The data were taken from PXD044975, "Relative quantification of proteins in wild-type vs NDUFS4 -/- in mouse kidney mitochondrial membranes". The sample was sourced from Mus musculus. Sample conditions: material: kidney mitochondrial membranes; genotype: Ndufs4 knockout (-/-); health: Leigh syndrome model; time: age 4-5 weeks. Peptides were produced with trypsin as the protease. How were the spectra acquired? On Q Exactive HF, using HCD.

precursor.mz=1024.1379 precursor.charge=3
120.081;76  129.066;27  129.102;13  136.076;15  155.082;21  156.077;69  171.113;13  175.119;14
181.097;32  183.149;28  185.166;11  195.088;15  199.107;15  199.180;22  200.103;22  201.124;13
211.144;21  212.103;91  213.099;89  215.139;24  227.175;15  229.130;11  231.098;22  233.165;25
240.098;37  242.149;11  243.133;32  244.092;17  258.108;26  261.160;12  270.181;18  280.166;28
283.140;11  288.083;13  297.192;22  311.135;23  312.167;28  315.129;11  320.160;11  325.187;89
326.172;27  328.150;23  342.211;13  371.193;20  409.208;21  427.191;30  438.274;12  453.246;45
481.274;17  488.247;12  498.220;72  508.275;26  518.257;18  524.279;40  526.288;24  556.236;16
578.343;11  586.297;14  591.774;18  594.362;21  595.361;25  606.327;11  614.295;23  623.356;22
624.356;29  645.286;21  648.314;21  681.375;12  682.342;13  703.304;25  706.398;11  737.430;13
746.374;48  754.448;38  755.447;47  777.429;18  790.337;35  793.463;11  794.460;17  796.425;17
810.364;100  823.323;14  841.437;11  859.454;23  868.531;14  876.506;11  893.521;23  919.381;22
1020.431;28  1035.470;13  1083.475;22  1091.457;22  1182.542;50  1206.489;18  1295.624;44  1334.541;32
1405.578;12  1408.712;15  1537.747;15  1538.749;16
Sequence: FLSEHPGGEEVLLEQAGADATESFEDVGH (prob. 99%)
Modifications: none
Calculated monoisotopic mass: 3069.3840 Da
Error: +2.6 ppm
Share of listed intensity explained: 39%
Bond coverage: 20 of 28
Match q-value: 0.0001
Protein match: Cytochrome b5 type B (Cyb5b, Q9CQX2)
Residues: 51-79
Order taken from the database: F1-L2, S3-H5, P6-E10, G17-A18
Matched peaks:
120.081  imm(F)
156.077  y1+
195.088  y2-H2O+
200.103  internal AGA
212.103  internal PGG
213.099  y2+
233.165  a2+
244.092  internal GGE
258.108  internal ADA
261.160  b2+
312.167  y3+
315.129  internal AGAD
371.193  internal LEQ
427.191  y4+
556.236  y5+
586.297  a5+
591.774  b11++
614.295  b5+
648.314  b12++
703.304  y6+
790.337  y7+
919.381  y8+
1020.431  y9+
1083.475  b10+
1091.457  y10+
1182.542  b11+
1206.489  y11+
1295.624  b12+
1334.541  y13+
1405.578  y14+
1408.712  b13+
1537.747  b14+
1538.749  b14+ 13C